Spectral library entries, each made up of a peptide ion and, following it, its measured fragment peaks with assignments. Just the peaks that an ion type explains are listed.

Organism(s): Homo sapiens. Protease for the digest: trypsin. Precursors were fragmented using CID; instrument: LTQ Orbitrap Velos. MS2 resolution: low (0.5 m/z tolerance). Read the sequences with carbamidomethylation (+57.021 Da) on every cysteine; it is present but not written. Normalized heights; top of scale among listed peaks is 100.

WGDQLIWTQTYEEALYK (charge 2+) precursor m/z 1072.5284
(359.23 4) = b3;
(487.20 8) = b4;
(494.36 6) = y4;
(600.37 7) = b5;
(601.40 4) = b5 isotope;
(695.38 10) = b6-H2O;
(713.36 25) = b6;
(714.36 10) = b6 isotope;
(752.51 7) = y6;
(753.42 4) = y6 isotope;
(899.52 6) = b7;
(915.44 9) = y7;
(916.48 6) = y7 isotope;
(1000.53 6) = b8;
(1016.45 13) = y8;
(1017.45 6) = y8 isotope;
(1063.52 22) = parent-H2O++;
(1128.54 5) = b9;
(1144.46 20) = y9;
(1145.51 8) = y9 isotope;
(1229.56 3) = b10;
(1245.58 37) = y10;
(1246.58 23) = y10 isotope;
(1375.69 4) = b11-NH3;
(1413.67 11) = y11-H2O;
(1431.65 100) = y11;
(1432.72 62) = y11 isotope;
(1544.78 23) = y12;
(1545.72 18) = y12 isotope;
(1657.85 8) = y13;
(1658.77 6) = y13 isotope
Chance of being right: 99%

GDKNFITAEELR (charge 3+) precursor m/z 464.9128
(173.12 11) = b2;
(175.12 13) = y1;
(288.24 20) = y2;
(338.21 53) = b6++;
(359.74 62) = y6++;
(388.90 29) = b7++;
(417.31 25) = y3;
(424.29 40) = b8++;
(446.28 43) = y11+++;
(459.05 76) = parent-H2O+++;
(546.34 48) = y4;
(547.32 19) = y4 isotope;
(617.44 42) = y5;
(675.37 42) = b6;
(676.42 13) = b6 isotope;
(718.41 100) = y6;
(719.36 27) = y6 isotope
Chance of being right: 99%